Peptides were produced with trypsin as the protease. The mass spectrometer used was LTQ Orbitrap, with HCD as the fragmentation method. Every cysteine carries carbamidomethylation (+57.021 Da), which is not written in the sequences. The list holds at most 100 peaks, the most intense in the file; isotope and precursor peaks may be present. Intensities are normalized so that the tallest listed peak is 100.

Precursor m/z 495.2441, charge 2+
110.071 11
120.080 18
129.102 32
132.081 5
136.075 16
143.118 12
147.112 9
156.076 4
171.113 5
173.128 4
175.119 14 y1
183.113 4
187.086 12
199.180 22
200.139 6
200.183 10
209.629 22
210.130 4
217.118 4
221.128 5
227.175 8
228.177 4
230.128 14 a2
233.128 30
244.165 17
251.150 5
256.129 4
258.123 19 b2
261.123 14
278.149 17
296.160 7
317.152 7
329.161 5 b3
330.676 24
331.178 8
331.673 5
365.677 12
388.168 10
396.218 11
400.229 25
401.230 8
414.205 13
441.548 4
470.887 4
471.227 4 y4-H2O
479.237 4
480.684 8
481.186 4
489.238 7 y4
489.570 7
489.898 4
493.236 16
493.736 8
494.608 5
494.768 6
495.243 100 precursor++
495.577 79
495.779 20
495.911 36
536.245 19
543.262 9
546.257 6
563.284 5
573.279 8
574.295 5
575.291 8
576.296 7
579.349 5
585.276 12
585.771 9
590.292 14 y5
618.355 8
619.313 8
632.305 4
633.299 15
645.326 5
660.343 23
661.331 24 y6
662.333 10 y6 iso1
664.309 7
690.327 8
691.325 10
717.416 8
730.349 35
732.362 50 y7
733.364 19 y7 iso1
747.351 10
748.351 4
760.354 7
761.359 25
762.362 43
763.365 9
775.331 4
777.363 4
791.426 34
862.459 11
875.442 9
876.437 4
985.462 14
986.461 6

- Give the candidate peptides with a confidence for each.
    AWAATQEGR - 0.99

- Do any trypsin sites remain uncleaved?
  Count: 0.

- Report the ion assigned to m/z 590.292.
  m/z 590.292 is labelled y5, which refers to the last 5 residues (TQEGR), charge 1+.

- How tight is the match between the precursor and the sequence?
  Calculated m/z: 495.2436; error: +1.0 ppm.